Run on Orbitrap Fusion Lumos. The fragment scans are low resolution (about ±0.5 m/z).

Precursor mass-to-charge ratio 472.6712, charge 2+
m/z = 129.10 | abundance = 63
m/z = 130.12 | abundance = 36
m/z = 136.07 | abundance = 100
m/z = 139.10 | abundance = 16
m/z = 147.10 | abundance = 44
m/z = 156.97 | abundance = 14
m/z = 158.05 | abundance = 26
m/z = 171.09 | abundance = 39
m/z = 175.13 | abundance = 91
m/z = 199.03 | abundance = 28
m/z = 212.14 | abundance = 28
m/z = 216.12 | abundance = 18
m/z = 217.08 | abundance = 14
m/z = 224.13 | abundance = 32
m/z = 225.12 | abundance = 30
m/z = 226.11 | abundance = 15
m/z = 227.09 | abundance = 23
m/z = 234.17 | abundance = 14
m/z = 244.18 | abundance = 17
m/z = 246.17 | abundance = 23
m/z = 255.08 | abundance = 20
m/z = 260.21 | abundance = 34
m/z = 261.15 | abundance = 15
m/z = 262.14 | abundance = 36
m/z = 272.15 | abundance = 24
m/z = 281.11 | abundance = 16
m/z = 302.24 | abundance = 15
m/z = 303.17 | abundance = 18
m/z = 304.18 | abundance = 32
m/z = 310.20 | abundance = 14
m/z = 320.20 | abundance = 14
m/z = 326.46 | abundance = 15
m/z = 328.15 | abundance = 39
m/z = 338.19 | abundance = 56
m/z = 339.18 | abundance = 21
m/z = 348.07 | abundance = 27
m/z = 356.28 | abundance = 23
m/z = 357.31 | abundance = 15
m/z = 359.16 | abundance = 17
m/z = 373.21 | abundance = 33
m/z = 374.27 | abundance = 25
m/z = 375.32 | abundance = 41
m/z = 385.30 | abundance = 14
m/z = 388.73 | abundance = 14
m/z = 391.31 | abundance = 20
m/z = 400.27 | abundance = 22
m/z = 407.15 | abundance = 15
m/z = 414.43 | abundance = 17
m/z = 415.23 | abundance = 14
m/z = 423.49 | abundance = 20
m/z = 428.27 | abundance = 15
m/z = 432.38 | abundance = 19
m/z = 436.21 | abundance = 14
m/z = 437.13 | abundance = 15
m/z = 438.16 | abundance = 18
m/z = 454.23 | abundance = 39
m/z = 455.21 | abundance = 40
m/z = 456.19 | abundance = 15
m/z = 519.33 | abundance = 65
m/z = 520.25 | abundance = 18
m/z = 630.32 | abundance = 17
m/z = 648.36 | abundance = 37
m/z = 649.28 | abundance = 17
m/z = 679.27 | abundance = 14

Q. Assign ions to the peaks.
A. 175.13: y1, 199.03: b2-H3PO4, 260.21: y4^2+, 304.18: y2, 328.15: b3-H3PO4, 432.38: y3, 519.33: y4, 520.25: y4 iso1, 648.36: y5, 649.28: y5 iso1

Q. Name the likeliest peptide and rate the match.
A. S[+79.9663]EESQER (99%)

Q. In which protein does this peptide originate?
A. Secretogranin-1 (Chgb, P16014), residues 375 to 381.